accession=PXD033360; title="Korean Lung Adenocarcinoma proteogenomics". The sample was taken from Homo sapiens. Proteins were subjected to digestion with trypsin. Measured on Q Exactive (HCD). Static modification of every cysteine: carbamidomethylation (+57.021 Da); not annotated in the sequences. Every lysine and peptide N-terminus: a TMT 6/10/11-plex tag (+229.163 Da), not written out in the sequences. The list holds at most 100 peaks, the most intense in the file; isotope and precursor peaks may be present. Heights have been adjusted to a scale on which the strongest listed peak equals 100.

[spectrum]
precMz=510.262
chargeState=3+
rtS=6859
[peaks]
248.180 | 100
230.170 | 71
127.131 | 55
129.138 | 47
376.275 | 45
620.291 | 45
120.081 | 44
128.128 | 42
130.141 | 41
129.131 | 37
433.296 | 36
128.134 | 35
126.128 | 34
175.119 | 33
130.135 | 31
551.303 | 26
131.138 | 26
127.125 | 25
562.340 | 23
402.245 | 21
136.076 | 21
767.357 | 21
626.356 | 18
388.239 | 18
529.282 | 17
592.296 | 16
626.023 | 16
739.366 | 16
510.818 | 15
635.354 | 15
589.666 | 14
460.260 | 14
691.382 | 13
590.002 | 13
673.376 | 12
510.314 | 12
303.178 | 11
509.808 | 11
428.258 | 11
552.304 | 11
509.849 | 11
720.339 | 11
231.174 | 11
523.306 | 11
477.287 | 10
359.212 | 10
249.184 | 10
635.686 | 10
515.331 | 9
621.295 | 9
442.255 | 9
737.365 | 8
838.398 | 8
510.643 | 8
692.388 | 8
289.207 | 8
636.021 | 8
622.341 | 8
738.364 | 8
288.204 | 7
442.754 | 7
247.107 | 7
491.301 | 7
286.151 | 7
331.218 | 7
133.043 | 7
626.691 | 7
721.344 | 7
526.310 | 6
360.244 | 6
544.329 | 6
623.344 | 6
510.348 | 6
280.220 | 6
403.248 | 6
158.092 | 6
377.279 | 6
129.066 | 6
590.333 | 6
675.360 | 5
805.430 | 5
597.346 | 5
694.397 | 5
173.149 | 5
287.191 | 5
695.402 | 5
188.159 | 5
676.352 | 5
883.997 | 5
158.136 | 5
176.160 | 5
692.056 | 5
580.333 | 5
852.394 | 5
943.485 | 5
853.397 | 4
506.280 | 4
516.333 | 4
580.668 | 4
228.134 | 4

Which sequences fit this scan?
ETCFAEEGK
Reliability: confident

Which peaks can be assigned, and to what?
120.081 imm. F, 126.128 tag reporter, 127.125 tag reporter, 127.131 tag reporter, 128.128 tag reporter, 128.134 tag reporter, 129.131 tag reporter, 129.138 tag reporter, 130.135 tag reporter, 130.141 tag reporter, 131.138 tag reporter, 133.043 imm. C(cam), 230.170 tag ion, 231.174 tag ion iso1, 331.218 a1, 359.212 b1, 376.275 y1, 377.279 y1 iso1, 433.296 y2, 460.260 b2, 544.329 y3-H2O, 562.340 y3, 592.296 a3, 620.291 b3, 621.295 b3 iso1, 673.376 y4-H2O, 691.382 y4, 692.388 y4 iso1, 739.366 a4, 767.357 b4, 838.398 b5

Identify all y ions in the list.
y1, y2, y3 and y4.